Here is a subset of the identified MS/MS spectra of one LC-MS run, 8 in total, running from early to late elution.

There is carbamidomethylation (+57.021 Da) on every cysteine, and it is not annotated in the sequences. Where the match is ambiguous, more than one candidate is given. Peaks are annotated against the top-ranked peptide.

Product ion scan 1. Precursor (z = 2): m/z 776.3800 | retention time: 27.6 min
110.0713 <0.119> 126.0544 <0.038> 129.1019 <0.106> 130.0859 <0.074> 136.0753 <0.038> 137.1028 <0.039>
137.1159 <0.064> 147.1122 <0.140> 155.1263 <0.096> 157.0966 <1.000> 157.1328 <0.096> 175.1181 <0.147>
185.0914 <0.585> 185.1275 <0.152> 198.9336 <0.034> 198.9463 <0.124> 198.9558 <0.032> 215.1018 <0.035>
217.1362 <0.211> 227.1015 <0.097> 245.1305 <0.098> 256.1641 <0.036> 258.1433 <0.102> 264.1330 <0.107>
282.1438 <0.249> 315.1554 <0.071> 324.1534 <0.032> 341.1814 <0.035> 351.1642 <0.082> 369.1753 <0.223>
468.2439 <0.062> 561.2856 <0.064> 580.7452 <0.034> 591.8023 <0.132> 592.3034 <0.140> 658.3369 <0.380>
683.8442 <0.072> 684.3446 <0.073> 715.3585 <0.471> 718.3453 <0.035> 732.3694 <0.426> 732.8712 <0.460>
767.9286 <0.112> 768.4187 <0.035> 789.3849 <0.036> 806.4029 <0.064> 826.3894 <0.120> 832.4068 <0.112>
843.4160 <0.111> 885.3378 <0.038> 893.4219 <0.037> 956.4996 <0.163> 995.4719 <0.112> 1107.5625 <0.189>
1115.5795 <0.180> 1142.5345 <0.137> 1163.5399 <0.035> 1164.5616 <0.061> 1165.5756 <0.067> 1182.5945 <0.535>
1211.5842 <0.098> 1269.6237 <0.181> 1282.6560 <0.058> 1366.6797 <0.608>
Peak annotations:
y1: 147.11
y5: 561.29
y6: 658.34
y7: 715.36
y8: 843.42
y9: 956.50
y11: 1182.59
y11²⁺: 591.80
y12: 1269.62
y13: 1366.68
y13²⁺: 683.84
y14²⁺: 732.37
b2: 185.09
b3: 282.14
b4: 369.18
y1-H2O: 129.10
y1-NH3: 130.09
y2-H2O: 258.14
y8-NH3: 826.39
y11-NH3: 1165.58
b3-H2O: 264.13
b4-H2O: 351.16
a2: 157.10
a4: 341.18
int(PE): 227.10
int(PELQ): 468.24
y11²⁺ iso1: 592.30
y13²⁺ iso1: 684.34
y14²⁺ iso1: 732.87
Proposed sequence: SPPSPELQGPPSTEK as its M+1 isotope
Match probability: 0.90

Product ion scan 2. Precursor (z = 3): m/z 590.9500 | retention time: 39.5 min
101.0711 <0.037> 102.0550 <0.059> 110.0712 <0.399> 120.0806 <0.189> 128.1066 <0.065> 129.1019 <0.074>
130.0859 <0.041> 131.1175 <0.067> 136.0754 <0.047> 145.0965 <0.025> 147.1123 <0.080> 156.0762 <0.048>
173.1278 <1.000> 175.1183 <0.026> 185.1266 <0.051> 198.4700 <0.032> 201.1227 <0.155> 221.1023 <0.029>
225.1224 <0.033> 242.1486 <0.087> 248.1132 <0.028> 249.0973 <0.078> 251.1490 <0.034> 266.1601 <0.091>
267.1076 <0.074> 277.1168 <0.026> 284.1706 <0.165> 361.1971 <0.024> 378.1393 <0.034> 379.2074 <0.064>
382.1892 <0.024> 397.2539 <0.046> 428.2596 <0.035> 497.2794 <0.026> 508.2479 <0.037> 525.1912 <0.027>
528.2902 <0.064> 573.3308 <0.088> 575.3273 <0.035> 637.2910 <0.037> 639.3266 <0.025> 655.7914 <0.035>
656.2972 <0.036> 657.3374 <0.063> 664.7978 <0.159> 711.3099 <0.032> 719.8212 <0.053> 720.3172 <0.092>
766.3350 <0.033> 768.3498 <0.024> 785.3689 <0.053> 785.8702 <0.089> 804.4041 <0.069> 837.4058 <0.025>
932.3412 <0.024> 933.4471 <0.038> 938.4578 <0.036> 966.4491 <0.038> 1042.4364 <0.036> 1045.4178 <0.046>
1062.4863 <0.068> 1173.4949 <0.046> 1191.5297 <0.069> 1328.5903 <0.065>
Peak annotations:
y1: 147.11
y2: 284.17
y3: 397.25
y4: 528.29
y5: 657.34
y6: 804.40
y7: 933.45
y8: 1062.49
y9: 1191.53
y10: 1328.59
y10²⁺: 664.80
y12²⁺: 785.37
b2: 201.12
b7: 837.41
b8: 966.45
y1-H2O: 129.10
y1-NH3: 130.09
y2-H2O: 266.16
y5-H2O: 639.33
y10-H2O²⁺: 655.79
y11-H2O²⁺: 719.82
y11-NH3²⁺: 720.32
a2: 173.13
a8: 938.46
int(IQ): 242.15
int(HE-H2O): 249.10
int(LH): 251.15
int(HE): 267.11
int(EF): 277.12
int(IQH): 379.21
int(MLH): 382.19
int(IQHE): 508.25
int(HEEE): 525.19
immonium Q: 101.07
immonium E: 102.06
immonium H: 110.07
immonium F: 120.08
y10-H2O²⁺ iso1: 656.30
y12²⁺ iso1: 785.87
Proposed sequence: SIIQHEEEFEMLHK as its M+1 isotope
Match probability: 0.90

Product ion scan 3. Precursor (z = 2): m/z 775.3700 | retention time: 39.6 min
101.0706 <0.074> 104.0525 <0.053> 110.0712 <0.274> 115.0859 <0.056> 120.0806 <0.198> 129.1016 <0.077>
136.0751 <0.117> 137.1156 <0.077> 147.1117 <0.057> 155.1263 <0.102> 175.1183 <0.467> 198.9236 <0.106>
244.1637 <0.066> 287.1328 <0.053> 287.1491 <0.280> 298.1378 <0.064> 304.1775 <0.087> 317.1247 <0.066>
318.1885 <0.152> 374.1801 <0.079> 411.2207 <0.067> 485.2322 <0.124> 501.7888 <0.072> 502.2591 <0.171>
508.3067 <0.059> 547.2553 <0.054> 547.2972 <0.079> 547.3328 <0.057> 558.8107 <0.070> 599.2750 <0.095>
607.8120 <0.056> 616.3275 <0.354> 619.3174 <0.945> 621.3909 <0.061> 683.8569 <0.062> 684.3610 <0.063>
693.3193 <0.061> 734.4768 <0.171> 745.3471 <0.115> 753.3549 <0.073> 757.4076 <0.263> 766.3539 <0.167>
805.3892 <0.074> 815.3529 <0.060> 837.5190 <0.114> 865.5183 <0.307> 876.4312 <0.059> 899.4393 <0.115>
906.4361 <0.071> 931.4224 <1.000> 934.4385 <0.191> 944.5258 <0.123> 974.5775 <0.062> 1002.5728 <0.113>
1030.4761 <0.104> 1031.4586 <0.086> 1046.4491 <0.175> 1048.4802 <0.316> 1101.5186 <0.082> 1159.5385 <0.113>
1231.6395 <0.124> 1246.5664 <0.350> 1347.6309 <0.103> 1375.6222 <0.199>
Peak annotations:
y1: 175.12
y4: 502.26
y6: 745.35
y7: 931.42
y8: 1046.45
y9: 1159.54
b2: 304.18
b5: 619.32
b6: 805.39
b7: 934.44
b8: 1048.48
b11: 1375.62
y2-NH3: 287.13
y4-NH3: 485.23
y5-NH3: 599.28
y11-NH3²⁺: 693.32
b2-NH3: 287.15
b3-NH3: 374.18
b8-H2O: 1030.48
b8-NH3: 1031.46
a11: 1347.63
immonium F: 120.08
Proposed sequence: FRSLDWENPTER
Match probability: 0.99

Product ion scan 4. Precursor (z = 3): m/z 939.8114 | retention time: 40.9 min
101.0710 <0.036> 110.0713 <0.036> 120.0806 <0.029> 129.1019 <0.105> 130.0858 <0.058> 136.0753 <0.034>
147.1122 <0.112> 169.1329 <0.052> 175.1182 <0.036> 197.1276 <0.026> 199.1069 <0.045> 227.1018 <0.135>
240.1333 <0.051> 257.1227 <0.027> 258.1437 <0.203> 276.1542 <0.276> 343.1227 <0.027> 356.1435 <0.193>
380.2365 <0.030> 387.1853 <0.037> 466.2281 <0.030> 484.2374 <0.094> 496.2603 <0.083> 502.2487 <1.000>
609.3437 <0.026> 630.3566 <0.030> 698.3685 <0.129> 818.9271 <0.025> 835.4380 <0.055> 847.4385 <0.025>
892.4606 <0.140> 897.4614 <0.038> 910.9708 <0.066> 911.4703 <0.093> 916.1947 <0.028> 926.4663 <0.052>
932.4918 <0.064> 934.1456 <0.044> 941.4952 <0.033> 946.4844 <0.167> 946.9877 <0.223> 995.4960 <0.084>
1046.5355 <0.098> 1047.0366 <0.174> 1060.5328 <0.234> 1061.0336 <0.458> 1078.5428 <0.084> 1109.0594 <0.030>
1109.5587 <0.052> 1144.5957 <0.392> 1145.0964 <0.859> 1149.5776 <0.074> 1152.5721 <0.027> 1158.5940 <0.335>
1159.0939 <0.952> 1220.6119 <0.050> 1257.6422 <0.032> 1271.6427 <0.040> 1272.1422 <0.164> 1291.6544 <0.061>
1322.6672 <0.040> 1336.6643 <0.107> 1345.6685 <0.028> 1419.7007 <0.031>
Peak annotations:
y1: 147.11
y2: 276.15
y4: 502.25
y6: 698.37
y8: 926.47
b3: 257.12
b10: 995.50
b19²⁺: 910.97
b20²⁺: 946.48
b22²⁺: 1060.53
b23²⁺: 1109.06
b24²⁺: 1158.59
b26²⁺: 1271.64
y1-H2O: 129.10
y1-NH3: 130.09
y2-H2O: 258.14
y3-H2O: 387.19
y4-H2O: 484.24
y25-H2O²⁺: 1272.14
y26-NH3²⁺: 1336.66
b13-H2O: 1291.65
b24-H2O²⁺: 1149.58
a2: 101.07
int(PV-CO): 169.13
int(PV): 197.13
int(PE-CO): 199.11
int(PE): 227.10
int(PEE): 356.14
b19²⁺ iso1: 911.47
b20²⁺ iso1: 946.99
b22²⁺ iso1: 1061.03
b23²⁺ iso1: 1109.56
Proposed sequence: GAQGALPERDASRGGLVGQAPMPVPEEK
Match probability: 0.90

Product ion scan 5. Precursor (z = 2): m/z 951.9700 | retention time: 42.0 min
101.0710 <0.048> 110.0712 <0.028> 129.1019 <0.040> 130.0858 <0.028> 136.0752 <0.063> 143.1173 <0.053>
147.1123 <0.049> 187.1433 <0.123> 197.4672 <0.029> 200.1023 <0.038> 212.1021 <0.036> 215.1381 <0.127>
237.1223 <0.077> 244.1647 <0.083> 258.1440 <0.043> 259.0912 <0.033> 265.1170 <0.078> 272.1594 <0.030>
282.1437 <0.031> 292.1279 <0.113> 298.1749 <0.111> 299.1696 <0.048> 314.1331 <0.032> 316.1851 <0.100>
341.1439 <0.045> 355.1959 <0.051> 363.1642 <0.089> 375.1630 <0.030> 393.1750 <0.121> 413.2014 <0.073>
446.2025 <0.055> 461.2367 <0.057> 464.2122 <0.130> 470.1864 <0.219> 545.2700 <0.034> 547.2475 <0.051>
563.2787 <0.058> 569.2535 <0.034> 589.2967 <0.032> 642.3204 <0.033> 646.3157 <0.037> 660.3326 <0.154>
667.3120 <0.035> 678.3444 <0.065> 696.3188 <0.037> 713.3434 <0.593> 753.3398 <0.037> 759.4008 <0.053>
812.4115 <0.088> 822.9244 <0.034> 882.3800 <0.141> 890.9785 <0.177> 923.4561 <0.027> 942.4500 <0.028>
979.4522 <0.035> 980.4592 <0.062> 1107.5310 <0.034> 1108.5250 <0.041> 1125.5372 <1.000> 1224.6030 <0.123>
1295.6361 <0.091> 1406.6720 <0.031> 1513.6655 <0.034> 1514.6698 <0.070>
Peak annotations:
y1: 147.11
y2: 244.16
y6: 713.34
y7: 812.41
y10: 1125.54
y11: 1224.60
y12: 1295.64
b2: 215.14
b3: 316.19
b6: 678.34
y1-H2O: 129.10
y1-NH3: 130.09
y3-H2O: 355.20
y6-NH3: 696.32
y10-H2O: 1107.53
y13-NH3: 1406.67
b3-H2O: 298.17
b4-H2O: 461.24
b5-H2O: 589.30
b6-H2O: 660.33
b7-H2O: 759.40
a2: 187.14
int(QA): 200.10
int(PN): 212.10
int(TY-CO): 237.12
int(EE): 259.09
int(TY): 265.12
int(YQ): 292.13
int(QAV): 299.17
int(PSE): 314.13
int(PNE): 341.14
int(YQA): 363.16
int(TYQ-H2O): 375.16
int(TYQ): 393.18
int(VPSE): 413.20
int(TYQA): 464.21
int(PNEE): 470.19
immonium Q: 101.07
immonium Y: 136.08
y10-H2O iso1: 1108.53
Proposed sequence: TITYQAVPSEVPNEEPK as its M+1 isotope
Match probability: 0.90

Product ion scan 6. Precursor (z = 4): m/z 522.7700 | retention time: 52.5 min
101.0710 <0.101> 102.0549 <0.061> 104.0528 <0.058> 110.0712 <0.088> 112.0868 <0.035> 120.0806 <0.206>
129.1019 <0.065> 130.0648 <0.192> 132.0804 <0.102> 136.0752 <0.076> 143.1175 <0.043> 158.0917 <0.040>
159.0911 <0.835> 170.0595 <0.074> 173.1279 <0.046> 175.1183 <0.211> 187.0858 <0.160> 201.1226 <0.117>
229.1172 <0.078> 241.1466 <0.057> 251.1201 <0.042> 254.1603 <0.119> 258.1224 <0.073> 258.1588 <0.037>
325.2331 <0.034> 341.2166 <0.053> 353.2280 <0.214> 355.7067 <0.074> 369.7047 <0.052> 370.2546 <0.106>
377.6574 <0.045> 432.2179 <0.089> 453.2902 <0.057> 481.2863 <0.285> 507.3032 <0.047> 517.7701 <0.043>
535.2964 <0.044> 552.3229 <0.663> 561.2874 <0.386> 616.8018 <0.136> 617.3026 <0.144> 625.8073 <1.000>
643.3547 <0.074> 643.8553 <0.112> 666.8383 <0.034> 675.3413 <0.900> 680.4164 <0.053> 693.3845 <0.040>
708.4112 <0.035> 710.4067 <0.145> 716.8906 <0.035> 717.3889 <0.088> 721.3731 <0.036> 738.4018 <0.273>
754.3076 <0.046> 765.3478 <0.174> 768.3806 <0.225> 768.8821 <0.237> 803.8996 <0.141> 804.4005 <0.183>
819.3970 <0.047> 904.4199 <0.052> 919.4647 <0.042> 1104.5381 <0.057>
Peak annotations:
y1: 175.12
y3: 432.22
y6: 765.35
y8²⁺: 517.77
y9²⁺: 561.29
y10²⁺: 625.81
y11²⁺: 675.34
y12²⁺: 768.38
y13²⁺: 803.90
b2: 254.16
b3: 353.23
b4: 481.29
b4²⁺: 241.15
b5: 552.32
b6: 738.40
b6²⁺: 369.70
y1-NH3: 158.09
y7-NH3: 904.42
y9-NH3: 1104.54
y10-H2O²⁺: 616.80
b5-NH3: 535.30
b6-NH3: 721.37
a3: 325.23
a4: 453.29
a6: 710.41
int(SL-CO): 173.13
int(SL): 201.12
int(VE): 229.12
int(AW): 258.12
immonium Q: 101.07
immonium E: 102.05
immonium R-NH3: 112.09
immonium F: 120.08
immonium W: 159.09
y10-H2O²⁺ iso1: 617.30
y12²⁺ iso1: 768.88
y13²⁺ iso1: 804.40
Proposed sequence: RPVQAWVESLRGFEQER as its M+1 isotope
Match probability: 0.90

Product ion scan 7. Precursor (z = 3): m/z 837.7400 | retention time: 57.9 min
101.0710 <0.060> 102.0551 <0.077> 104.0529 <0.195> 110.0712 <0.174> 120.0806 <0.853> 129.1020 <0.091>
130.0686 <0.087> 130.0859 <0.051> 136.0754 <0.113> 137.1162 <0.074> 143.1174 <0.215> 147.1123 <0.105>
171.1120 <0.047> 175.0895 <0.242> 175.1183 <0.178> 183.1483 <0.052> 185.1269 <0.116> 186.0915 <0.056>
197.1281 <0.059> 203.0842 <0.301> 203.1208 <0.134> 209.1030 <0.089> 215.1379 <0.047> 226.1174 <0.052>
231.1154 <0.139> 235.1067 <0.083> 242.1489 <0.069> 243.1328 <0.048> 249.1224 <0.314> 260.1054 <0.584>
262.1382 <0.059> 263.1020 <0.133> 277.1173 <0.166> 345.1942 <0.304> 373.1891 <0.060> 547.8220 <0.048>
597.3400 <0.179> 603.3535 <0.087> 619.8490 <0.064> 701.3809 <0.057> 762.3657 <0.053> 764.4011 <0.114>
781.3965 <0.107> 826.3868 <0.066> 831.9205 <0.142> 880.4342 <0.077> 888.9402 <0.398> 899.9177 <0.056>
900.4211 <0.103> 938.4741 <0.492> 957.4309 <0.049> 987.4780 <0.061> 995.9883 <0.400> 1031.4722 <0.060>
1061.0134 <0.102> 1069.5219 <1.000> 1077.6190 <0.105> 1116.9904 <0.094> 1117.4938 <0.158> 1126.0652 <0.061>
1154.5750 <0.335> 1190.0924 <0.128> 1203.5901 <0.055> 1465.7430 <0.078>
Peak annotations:
y1: 175.12
y9²⁺: 547.82
y11²⁺: 619.85
y12²⁺: 701.38
y13²⁺: 781.40
y14²⁺: 831.92
y15²⁺: 888.94
y16²⁺: 938.47
y17²⁺: 995.99
y18²⁺: 1069.52
y19²⁺: 1126.07
y20²⁺: 1154.58
y21²⁺: 1190.09
b2: 203.08
b3: 260.11
b4: 373.19
y9-NH3: 1077.62
y15-NH3²⁺: 880.43
y17-NH3²⁺: 987.48
y18-NH3²⁺: 1061.01
a2: 175.09
a4: 345.19
int(GI-CO): 143.12
int(GI): 171.11
int(PQ): 226.12
int(FD-CO): 235.11
int(QL): 242.15
int(FD): 263.10
immonium Q: 101.07
immonium M: 104.05
immonium F: 120.08
immonium Y: 136.08
Proposed sequence: MAGIFDVNTCYGSPQSPQLIRR as its M+1 isotope
Match probability: 0.90

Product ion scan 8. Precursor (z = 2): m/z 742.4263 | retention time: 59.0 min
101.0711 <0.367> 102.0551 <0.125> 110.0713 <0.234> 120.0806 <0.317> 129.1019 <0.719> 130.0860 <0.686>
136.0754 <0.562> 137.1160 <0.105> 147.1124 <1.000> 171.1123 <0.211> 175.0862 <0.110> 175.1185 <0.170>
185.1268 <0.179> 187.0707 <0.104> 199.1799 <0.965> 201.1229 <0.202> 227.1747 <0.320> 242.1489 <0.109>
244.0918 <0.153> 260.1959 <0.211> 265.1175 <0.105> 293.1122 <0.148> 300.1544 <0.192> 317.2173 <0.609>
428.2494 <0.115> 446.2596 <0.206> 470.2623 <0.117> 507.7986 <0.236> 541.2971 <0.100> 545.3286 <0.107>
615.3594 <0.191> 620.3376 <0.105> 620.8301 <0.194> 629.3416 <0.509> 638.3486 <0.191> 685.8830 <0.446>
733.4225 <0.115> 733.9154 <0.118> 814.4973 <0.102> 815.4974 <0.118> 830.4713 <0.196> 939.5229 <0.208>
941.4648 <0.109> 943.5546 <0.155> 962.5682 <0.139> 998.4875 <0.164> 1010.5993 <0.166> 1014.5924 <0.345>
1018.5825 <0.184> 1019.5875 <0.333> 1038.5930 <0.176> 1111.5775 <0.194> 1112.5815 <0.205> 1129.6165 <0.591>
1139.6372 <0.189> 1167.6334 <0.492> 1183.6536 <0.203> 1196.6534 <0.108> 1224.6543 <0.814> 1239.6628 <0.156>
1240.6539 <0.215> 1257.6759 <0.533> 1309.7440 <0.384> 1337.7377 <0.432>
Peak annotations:
y1: 147.11
y2: 260.20
y3: 317.22
y4: 446.26
y5: 545.33
y7: 830.47
y8: 943.55
y9: 1014.59
y9²⁺: 507.80
y10: 1129.62
y11: 1257.68
y11²⁺: 629.34
y12²⁺: 685.88
b2: 227.17
b4: 470.26
b5: 541.30
b8: 939.52
b9: 1038.59
b10: 1167.63
b11: 1224.65
b12: 1337.74
y1-H2O: 129.10
y1-NH3: 130.09
y4-H2O: 428.25
y10-NH3: 1112.58
y11-H2O: 1239.66
y11-NH3: 1240.65
y11-H2O²⁺: 620.34
y11-NH3²⁺: 620.83
a2: 199.18
a9: 1010.60
a10: 1139.64
a11: 1196.65
a12: 1309.74
p-H2O²⁺: 733.42
p-NH3²⁺: 733.92
int(GL): 171.11
int(AI): 185.13
int(DA): 187.07
int(LQ): 242.15
int(QD): 244.09
int(DAI): 300.15
immonium Q: 101.07
immonium E: 102.06
Proposed sequence: LLQDAIREVEGLK
Match probability: 0.99

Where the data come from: The sample was obtained from Homo sapiens. Enzyme used for proteolysis: trypsin. Fragmentation was carried out by HCD.